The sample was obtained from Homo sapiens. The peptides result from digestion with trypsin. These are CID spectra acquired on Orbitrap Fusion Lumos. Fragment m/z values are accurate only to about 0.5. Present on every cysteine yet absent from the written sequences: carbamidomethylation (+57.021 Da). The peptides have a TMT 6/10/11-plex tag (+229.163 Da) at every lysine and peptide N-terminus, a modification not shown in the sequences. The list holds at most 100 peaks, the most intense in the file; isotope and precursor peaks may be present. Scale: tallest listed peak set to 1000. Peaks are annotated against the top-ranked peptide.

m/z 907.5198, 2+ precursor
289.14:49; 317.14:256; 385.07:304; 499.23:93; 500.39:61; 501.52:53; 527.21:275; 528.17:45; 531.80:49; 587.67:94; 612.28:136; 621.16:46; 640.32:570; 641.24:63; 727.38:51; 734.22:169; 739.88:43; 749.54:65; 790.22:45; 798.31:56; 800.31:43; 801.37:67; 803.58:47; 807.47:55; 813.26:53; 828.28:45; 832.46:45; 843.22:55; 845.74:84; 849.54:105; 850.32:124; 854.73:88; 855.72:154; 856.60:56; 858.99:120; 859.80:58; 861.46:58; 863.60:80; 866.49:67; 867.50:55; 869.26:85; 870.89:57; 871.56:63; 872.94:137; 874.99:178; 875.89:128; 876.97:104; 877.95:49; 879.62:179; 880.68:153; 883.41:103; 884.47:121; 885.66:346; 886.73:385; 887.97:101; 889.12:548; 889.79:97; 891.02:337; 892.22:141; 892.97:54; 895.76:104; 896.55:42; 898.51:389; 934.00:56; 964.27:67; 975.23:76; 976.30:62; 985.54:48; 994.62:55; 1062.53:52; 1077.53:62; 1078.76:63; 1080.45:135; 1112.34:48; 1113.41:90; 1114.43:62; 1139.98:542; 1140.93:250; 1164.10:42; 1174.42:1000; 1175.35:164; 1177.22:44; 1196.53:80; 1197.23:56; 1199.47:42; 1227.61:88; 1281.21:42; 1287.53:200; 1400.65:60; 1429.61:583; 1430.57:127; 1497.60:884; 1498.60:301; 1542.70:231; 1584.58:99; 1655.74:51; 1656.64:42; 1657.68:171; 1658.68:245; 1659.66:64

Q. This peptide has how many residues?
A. A total of 14 residues.

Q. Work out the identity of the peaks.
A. 385.07 -> y3, 734.22 -> y6, 964.27 -> y8, 1077.53 -> y9, 1174.42 -> y10, 587.67 -> y10(2+), 1287.53 -> y11, 1400.65 -> y12, 1497.60 -> y13, 317.14 -> b1, 527.21 -> b3, 640.32 -> b4, 850.32 -> b6, 1080.45 -> b8, 1227.61 -> b9, 1429.61 -> b11, 1542.70 -> b12, 832.46 -> b6-H2O, 1062.53 -> b8-H2O, 289.14 -> a1, 499.23 -> a3, 612.28 -> a4, 898.51 -> precursor-H2O(2+), 528.17 -> b3+i, 641.24 -> b4+i, 1175.35 -> y10+i, 1430.57 -> b11+i, 1498.60 -> y13+i

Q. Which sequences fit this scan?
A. SPILPITEFSDIPR, firm

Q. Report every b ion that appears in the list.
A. b1, b3, b4, b6, b8, b9, b11 and b12.

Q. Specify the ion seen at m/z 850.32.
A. At m/z 850.32: b6, corresponding to the first 6 residues (SPILPI), charge 1+.

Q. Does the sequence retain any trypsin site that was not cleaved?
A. There are none.